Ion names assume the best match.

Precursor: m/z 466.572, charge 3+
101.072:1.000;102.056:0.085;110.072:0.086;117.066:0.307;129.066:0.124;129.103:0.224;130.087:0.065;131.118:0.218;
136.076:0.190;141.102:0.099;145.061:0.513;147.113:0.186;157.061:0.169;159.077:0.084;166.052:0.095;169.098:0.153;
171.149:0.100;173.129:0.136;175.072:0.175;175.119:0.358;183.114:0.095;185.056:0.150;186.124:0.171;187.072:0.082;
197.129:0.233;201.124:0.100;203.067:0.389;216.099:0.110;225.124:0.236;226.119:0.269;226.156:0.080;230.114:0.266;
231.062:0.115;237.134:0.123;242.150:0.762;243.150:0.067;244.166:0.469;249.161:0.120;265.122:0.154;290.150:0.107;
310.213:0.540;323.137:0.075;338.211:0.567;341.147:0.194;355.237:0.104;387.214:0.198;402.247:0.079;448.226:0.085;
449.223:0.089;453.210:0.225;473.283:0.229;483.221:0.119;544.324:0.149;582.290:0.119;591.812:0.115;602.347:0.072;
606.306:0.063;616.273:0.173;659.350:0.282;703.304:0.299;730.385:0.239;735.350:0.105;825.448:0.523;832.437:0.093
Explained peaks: 147.113 [y(1)+]; 244.166 [y(2)+]; 825.448 [y(8)+]; 591.812 [y(11)++]; 145.061 [b(2)+]; 216.099 [b(3)+]; 129.103 [y(1)-H2O+]; 130.087 [y(1)-NH3+]; 226.156 [y(2)-H2O+]; 117.066 [a(2)+]; 101.072 [Imm-Q]
Possible identities:
  SGADGK(+57.02)PAAQDVPK 0.35
Observed mass: 1396.694 Da

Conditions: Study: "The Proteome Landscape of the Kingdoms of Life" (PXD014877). Sample conditions: organism: Gallus gallus; fraction: high-pH fraction 7. The digestion used trypsin. Fragmentation was carried out by HCD, with Q Exactive as the instrument.